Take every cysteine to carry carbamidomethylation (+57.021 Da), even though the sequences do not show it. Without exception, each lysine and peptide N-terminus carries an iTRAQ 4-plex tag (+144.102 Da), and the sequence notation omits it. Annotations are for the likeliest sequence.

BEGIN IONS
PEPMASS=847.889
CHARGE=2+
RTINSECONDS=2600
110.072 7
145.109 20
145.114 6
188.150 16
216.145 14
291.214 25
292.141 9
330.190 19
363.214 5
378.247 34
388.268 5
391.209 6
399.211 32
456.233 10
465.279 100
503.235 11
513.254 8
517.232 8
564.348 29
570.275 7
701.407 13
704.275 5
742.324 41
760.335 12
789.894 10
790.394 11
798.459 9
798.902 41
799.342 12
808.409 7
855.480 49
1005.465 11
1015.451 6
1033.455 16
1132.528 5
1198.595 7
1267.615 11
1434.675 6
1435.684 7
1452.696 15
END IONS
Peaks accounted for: 291.21 (y1); 378.25 (y2); 465.28 (y3); 564.35 (y4); 701.41 (y5); 798.46 (y6); 855.48 (y7); 1198.60 (y12); 216.15 (b1); 330.19 (b2); 1267.62 (y13-H3PO4); 399.21 (b3-H3PO4); 456.23 (b4-H3PO4); 513.25 (b5-H3PO4); 570.28 (b6-H3PO4); 742.32 (b8-H3PO4); 799.34 (b9-H3PO4); 1033.46 (b11-H3PO4); 517.23 (b11-H3PO4++); 1132.53 (b12-H3PO4); 188.15 (a1); 798.90 (parent-H3PO4++); 292.14 (internal GPH); 391.21 (internal GPHV); 110.07 (H immonium); 145.11 (cleaved tag)
First choice: ANS(+79.97)GGGGDGPHVSSK
ID confidence: high, 99%
Other candidates: none in contention
PTMs: phosphorylation on S3
Molecular formula: C60[13C]6H108N21[15N]2O27P
Explained intensity: 82%
Cleavages seen: 10 of 14
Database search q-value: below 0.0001
Neutral mass: 1693.763 Da

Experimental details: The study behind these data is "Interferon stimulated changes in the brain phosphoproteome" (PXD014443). The specimen is from Mus musculus. Recorded for this sample: material: primary astrocytes; extract: singly phosphorylated peptides; fraction: 2. Digestion protease: trypsin. Measured on Q Exactive.